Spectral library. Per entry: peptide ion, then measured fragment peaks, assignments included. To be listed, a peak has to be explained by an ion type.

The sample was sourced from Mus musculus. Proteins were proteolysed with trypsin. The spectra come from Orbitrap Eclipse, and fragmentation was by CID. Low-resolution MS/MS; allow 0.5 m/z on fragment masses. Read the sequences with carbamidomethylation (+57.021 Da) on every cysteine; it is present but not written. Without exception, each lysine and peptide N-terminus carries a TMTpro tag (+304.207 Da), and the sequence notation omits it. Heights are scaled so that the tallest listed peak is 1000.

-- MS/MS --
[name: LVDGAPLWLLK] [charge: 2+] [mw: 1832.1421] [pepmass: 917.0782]
#mz	int	annotation
390.40	167	a1
418.27	276	b1
451.49	642	y1
452.33	242	y1 isotope
517.26	204	b2
564.42	382	y2
632.58	861	b3
677.70	377	y3
678.58	198	y3 isotope
689.45	371	b4
760.56	1000	b5
970.78	392	b7
1073.76	579	y6
1201.90	521	y8
1269.71	249	b9
1383.02	198	b10
Confidence: 0.99